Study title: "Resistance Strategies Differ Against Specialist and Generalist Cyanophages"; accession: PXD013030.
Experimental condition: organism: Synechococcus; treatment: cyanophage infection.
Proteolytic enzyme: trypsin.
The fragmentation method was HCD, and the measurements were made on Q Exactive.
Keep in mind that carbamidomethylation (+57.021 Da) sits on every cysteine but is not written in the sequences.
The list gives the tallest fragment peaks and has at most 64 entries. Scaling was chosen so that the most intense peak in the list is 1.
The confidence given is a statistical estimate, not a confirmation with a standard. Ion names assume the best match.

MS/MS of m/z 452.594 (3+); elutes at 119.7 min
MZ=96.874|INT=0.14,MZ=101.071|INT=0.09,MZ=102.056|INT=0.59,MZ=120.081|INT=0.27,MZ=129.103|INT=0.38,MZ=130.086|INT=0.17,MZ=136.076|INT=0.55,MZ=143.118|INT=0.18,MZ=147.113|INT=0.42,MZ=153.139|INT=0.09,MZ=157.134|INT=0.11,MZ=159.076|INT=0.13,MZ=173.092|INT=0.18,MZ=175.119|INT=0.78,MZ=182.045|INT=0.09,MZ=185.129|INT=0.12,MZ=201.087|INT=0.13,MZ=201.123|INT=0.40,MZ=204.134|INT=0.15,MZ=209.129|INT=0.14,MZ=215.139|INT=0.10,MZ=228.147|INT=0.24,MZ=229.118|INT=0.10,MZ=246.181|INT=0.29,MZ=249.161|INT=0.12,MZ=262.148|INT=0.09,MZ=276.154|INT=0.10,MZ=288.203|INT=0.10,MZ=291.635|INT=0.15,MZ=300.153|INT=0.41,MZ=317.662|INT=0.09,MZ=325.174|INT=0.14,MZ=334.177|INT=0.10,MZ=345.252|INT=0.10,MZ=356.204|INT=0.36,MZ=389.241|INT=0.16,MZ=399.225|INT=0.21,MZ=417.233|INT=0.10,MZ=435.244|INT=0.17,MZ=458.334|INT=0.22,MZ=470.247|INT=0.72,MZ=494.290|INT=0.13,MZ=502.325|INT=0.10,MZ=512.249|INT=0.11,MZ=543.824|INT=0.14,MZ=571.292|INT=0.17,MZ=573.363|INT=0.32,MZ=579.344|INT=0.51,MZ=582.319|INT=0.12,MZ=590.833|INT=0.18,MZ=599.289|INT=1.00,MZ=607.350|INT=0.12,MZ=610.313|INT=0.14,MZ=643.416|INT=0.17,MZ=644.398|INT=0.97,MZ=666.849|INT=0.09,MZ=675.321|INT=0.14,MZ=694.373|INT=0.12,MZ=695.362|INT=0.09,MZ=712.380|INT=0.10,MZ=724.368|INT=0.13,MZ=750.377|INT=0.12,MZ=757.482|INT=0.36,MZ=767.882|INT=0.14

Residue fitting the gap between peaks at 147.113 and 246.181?
Gap 99.068: valine (V), residue mass 99.068.

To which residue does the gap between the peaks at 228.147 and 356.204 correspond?
Subtraction gives 128.057, which matches the residue mass of glutamine (Q) (128.059).

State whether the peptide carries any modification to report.
None to report.

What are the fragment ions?
147.113 [y(1)], 246.181 [y(2)], 345.252 [y(3)], 458.334 [y(4)], 573.363 [y(5)], 644.398 [y(6)], 757.482 [y(7)], 228.147 [b(2)], 356.204 [b(3)], 470.247 [b(4)], 599.289 [b(5)], 712.380 [b(6)], 129.103 [y(1)-H2O], 130.086 [y(1)-NH3], 291.635 [b(5)-NH3²⁺], 571.292 [a(5)], 157.134 [int(LA-CO)], 185.129 [int(LA)], 201.123 [int(DL-CO)], 229.118 [int(DL)], 300.153 [int(LAD)], 399.225 [int(ADLV)], 101.071 [Q immonium], 102.056 [E immonium]

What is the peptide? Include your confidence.
- RAQNELADLVVK, very strong